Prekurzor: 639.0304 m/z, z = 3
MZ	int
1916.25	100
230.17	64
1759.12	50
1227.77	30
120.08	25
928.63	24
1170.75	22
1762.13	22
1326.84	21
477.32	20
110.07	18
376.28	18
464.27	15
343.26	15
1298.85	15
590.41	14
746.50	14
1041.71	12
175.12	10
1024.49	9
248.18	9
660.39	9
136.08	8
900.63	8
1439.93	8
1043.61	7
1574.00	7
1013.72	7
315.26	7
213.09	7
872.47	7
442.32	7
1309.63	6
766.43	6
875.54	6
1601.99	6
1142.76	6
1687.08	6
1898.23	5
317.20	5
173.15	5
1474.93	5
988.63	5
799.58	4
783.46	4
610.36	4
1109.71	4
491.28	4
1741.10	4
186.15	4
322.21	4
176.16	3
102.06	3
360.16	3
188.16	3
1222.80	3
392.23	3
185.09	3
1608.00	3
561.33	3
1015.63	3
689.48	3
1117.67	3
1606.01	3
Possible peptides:
1) [TMT6plex]-SFPVPDFLPNQLRR [very likely]
Modified residues: a TMT 6/10/11-plex tag on the N-terminus
Chemical formula: C86[13C]4H140N23[15N]O22
Precursor mass error: +0.8 ppm
Matched intensity: 21%
Protein match: Prolyl 3-hydroxylase 3 (P3H3, Q8IVL6)
Species: Homo sapiens
Neutral mass: 1914.069 Da
What each peak is:
y1	175.12
y6	783.46
y6 2+	392.23
y8	1043.61
b1	317.20
b2	464.27
b3	561.33
b4	660.39
b6	872.47
y6-NH3	766.43
Imm-F	120.08
tag ion	230.17

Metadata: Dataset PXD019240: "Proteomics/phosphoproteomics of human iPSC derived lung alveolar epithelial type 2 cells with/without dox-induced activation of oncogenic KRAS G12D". The sample material stems from Homo sapiens. enzyme=trypsin. The measurements were made on Q Exactive HF-X. These are deconvoluted peaks, so an ion of higher charge, the precursor included, can appear at its 1+ m/z.